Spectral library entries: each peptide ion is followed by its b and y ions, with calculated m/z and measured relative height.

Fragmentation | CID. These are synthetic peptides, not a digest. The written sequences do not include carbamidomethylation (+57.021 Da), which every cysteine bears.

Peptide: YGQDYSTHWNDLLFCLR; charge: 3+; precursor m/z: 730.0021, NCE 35
221.092=2 <b2+>; 288.203=2 <y2+>; 298.155=2 <y4++>; 349.151=7 <b3+>; 354.697=2 <y5++>; 411.239=2 <y6++>; 448.234=18 <y3+>; 464.178=11 <b4+>; 569.733=1 <b9++>; 595.302=100 <y4+>
618.813=7 <y9++>; 626.755=5 <b10++>; 627.241=13 <b5+>; 684.268=40 <b11++>; 687.343=6 <y10++>; 708.386=69 <y5+>; 714.273=5 <b6+>; 737.867=4 <y11++>; 740.810=22 <b12++>; 781.383=38 <y12++>
797.352=38 <b13++>; 821.470=19 <y6+>; 862.914=58 <y13++>; 870.886=7 <b14++>; 920.428=86 <y14++>; 936.497=14 <y7+>; 950.902=1 <b15++>; 952.380=5 <b8+>; 984.457=23 <y15++>; 1007.444=2 <b16++>
1012.968=49 <y16++>; 1050.540=8 <y8+>; 1138.459=1 <b9+>; 1236.619=5 <y9+>; 1367.529=2 <b11+>; 1480.613=2 <b12+>

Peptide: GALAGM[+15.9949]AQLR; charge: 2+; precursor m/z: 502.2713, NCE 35
175.119=7 <y1+>; 242.150=25 <b3+>; 288.203=17 <y2+>; 313.187=30 <b4+>; 370.208=6 <b5+>; 381.700=10 <y7++>; 416.262=12 <y3+>; 438.242=65 <y8++>; 473.761=2 <y9++>; 487.299=17 <y4+>
517.244=6 <b6+>; 588.281=8 <b7+>; 634.334=14 <y5+>; 691.356=100 <y6+>; 716.340=13 <b8+>; 762.393=51 <y7+>; 829.424=15 <b9+>; 875.477=2 <y8+>

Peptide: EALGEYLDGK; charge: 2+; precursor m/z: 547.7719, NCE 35
201.087=5 <b2+>; 204.134=10 <y2+>; 314.171=3 <b3+>; 319.161=28 <y3+>; 371.193=1 <b4+>; 432.245=25 <y4+>; 447.732=52 <y8++>; 483.251=6 <y9++>; 500.235=3 <b5+>; 595.309=100 <y5+>
663.298=2 <b6+>; 724.351=19 <y6+>; 776.383=2 <b7+>; 781.373=60 <y7+>; 891.409=5 <b8+>; 894.457=15 <y8+>

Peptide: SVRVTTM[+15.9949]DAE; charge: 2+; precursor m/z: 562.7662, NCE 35
187.108=2 <b2+>; 219.098=3 <y2+>; 334.124=5 <y3+>; 343.209=8 <b3+>; 396.208=2 <b7++>; 442.277=6 <b4+>; 453.721=15 <b8++>; 469.716=1 <y8++>; 481.160=14 <y4+>; 489.240=100 <b9++>
543.325=12 <b5+>; 582.208=7 <y5+>; 644.373=7 <b6+>; 683.255=4 <y6+>; 782.324=6 <y7+>; 791.408=14 <b7+>; 906.435=8 <b8+>; 938.425=4 <y8+>; 977.472=32 <b9+>

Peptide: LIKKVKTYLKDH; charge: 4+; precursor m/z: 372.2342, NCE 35
156.077=5 <y1+>; 200.103=3 <y3++>; 225.787=1 <y5+++>; 227.175=6 <b2+>; 237.514=2 <b6+++>; 242.186=3 <b4++>; 256.645=2 <y4++>; 271.104=4 <y2+>; 291.721=3 <b5++>; 325.551=1 <b8+++>
335.191=8 <y8+++>; 338.177=2 <y5++>; 355.270=13 <b3+>; 355.768=6 <b6++>; 363.246=13 <b9+++>; 388.701=5 <y6++>; 399.199=6 <y3+>; 406.292=3 <b7++>; 420.587=100 <y10+++>; 444.287=6 <b11+++>
452.748=32 <y7++>; 458.282=81 <y11+++>; 483.365=2 <b4+>; 487.823=6 <b8++>; 502.282=5 <y8++>; 512.283=3 <y4+>; 544.366=5 <b9++>; 566.330=22 <y9++>; 582.434=2 <b5+>; 630.377=2 <y10++>
675.346=2 <y5+>; 776.394=1 <y6+>

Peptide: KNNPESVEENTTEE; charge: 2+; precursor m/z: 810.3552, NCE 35
277.103=4 <y2+>; 357.188=7 <b3+>; 378.151=8 <y3+>; 479.198=6 <y4+>; 583.283=21 <b5+>; 593.241=9 <y5+>; 621.784=3 <b11++>; 670.315=15 <b6+>; 672.307=7 <b12++>; 722.284=19 <y6+>
736.829=54 <b13++>; 769.384=100 <b7+>; 851.326=46 <y7+>; 898.427=31 <b8+>; 950.395=11 <y8+>; 1027.469=25 <b9+>; 1037.427=17 <y9+>; 1141.512=17 <b10+>; 1166.469=2 <y10+>; 1242.560=21 <b11+>
1263.522=18 <y11+>; 1343.607=27 <b12+>; 1377.565=3 <y12+>; 1472.650=2 <b13+>

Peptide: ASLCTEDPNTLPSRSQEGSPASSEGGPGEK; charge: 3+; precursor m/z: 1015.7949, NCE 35
508.238=2 <y11++>; 544.273=2 <y6+>; 662.281=1 <b6+>; 673.315=1 <y7+>; 760.347=3 <y8+>; 777.308=8 <b7+>; 830.382=3 <y17++>; 847.379=3 <y9+>; 874.361=2 <b8+>; 879.410=2 <b16++>
918.416=1 <y10+>; 922.424=100 <y19++>; 943.931=4 <b17++>; 972.442=3 <b18++>; 978.966=18 <y20++>; 988.404=3 <b9+>; 1029.490=4 <y21++>; 1086.512=1 <y22++>; 1089.452=3 <b10+>; 1100.003=2 <b21++>
1102.501=2 <y12+>; 1135.038=51 <y23++>; 1143.519=1 <b22++>; 1159.523=5 <y13+>; 1192.552=20 <y24++>; 1202.536=15 <b11+>; 1251.556=1 <b24++>; 1257.073=10 <y25++>; 1288.565=3 <y14+>; 1299.589=2 <b12+>
1307.597=18 <y26++>; 1308.578=9 <b26++>; 1387.612=7 <y27++>

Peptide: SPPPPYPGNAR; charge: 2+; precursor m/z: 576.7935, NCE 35
185.092=2 <b2+>; 282.145=2 <b3+>; 387.698=2 <y7++>; 436.225=4 <y8++>; 484.751=100 <y9++>; 514.273=2 <y5+>; 533.277=5 <y10++>; 774.389=4 <y7+>; 871.442=8 <y8+>; 968.495=14 <y9+>

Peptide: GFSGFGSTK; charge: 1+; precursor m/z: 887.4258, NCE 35
292.129=4 <b3+>; 335.193=15 <y3+>; 349.151=7 <b4+>; 392.214=35 <y4+>; 496.219=14 <b5+>; 539.282=28 <y5+>; 553.241=8 <b6+>; 596.304=54 <y6+>; 640.273=11 <b7+>; 683.336=100 <y7+>
741.320=23 <b8+>; 830.404=5 <y8+>

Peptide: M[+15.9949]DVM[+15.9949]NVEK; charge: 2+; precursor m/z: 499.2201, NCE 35
147.113=11 <y1+>; 245.137=5 <y4++>; 263.070=37 <b2+>; 276.155=29 <y2+>; 362.138=55 <b3+>; 368.189=34 <y6++>; 375.224=13 <y3+>; 425.702=13 <y7++>; 509.173=8 <b4+>; 623.216=13 <b5+>
636.302=100 <y5+>; 722.285=39 <b6+>; 735.371=71 <y6+>; 850.398=32 <y7+>; 851.327=37 <b7+>

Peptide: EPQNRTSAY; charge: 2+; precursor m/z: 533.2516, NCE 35
182.081=100 <y1+>; 253.118=51 <y2+>; 340.150=20 <y3+>; 355.161=9 <b3+>; 420.204=18 <y7++>; 441.198=35 <y4+>; 442.715=24 <b8++>; 468.730=4 <y8++>; 469.204=9 <b4+>; 597.299=16 <y5+>
625.305=2 <b5+>; 711.342=22 <y6+>; 726.353=2 <b6+>; 884.422=4 <b8+>

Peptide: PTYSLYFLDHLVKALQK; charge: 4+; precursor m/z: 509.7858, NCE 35
199.108=1 <b2+>; 230.150=1 <y4++>; 312.871=2 <y8+++>; 343.732=4 <y6++>; 362.171=2 <b3+>; 388.908=12 <y10+++>; 437.931=71 <y11+++>; 449.203=11 <b4+>; 459.293=5 <y4+>; 468.803=10 <y8++>
492.285=48 <y12+++>; 526.317=48 <y9++>; 529.980=1 <y13+++>; 562.287=40 <b5+>; 582.859=62 <y10++>; 587.388=2 <y5+>; 587.991=1 <b15+++>; 613.345=25 <y15+++>; 630.677=1 <b16+++>; 647.028=16 <y16+++>
656.393=100 <y11++>; 675.840=2 <b11++>; 686.456=1 <y6+>; 725.350=36 <b6+>; 737.924=39 <y12++>; 794.466=2 <y13++>; 837.983=6 <y14++>; 872.419=6 <b7+>

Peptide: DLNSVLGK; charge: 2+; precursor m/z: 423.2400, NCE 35
147.113=3 <y1+>; 204.134=17 <y2+>; 229.118=33 <b2+>; 309.184=2 <y6++>; 317.218=12 <y3+>; 343.161=5 <b3+>; 365.727=7 <y7++>; 416.287=4 <y4+>; 430.193=2 <b4+>; 503.319=22 <y5+>
529.262=5 <b5+>; 617.362=100 <y6+>; 642.346=11 <b6+>; 699.367=2 <b7+>

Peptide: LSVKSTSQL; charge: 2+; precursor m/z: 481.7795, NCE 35
201.123=49 <b2+>; 260.160=21 <y2+>; 300.192=8 <b3+>; 347.193=21 <y3+>; 352.203=13 <b7++>; 381.721=13 <y7++>; 416.232=100 <b8++>; 425.237=21 <y8++>; 428.287=23 <b4+>; 448.240=8 <y4+>
515.319=13 <b5+>; 535.272=26 <y5+>; 616.366=31 <b6+>; 663.367=51 <y6+>; 703.398=62 <b7+>; 762.436=92 <y7+>; 831.457=90 <b8+>; 849.468=23 <y8+>